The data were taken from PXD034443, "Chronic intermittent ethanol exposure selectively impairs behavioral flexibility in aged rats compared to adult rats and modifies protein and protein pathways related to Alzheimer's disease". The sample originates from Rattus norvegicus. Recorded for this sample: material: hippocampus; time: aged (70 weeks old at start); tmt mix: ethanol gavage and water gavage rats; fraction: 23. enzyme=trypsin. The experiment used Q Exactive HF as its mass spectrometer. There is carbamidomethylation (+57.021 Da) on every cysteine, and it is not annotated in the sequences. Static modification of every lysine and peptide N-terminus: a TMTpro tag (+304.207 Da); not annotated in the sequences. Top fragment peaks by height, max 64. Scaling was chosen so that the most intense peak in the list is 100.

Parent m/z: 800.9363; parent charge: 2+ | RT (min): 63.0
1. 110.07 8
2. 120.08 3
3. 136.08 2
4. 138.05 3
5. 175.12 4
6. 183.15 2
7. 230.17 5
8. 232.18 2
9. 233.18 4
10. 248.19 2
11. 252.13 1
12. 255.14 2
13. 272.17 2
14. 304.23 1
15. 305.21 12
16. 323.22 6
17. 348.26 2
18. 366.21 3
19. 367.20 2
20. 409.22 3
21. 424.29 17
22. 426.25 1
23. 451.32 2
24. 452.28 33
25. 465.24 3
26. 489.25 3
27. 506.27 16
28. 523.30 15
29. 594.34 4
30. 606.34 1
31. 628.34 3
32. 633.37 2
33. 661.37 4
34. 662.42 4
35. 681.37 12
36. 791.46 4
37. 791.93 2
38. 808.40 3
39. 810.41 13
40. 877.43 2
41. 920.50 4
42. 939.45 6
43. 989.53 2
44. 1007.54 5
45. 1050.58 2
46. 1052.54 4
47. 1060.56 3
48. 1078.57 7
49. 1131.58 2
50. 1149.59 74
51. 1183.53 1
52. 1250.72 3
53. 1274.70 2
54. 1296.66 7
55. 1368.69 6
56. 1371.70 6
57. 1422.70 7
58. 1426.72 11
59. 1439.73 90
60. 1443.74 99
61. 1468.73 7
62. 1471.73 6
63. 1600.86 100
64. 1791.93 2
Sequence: FPLEESAPPGPR
Posterior probability: 99%
Formula: C67[13C]7H114N16[15N]2O21
Mass error: -0.1 ppm
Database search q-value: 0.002
Precursor neutral mass: 1599.858 Da
Assigned peaks: imm(F) 120.08, y1 175.12, int(PPG) 252.13, y2-NH3 255.14, y2 272.17, intact tag 305.21, y4-NH3 409.22, a1 424.29, y4 426.25, b1 452.28, y5-NH3 506.27, y5 523.30, y6 594.34, b3 662.42, y7 681.37, b4 791.46, parent-H2O(2+) 791.93, y8 810.41, b5 920.50, y9 939.45, b6-H2O 989.53, b6 1007.54, a7 1050.58, y10 1052.54, b7-H2O 1060.56, b7 1078.57, y11-H2O 1131.58, y11 1149.59, parent 1600.86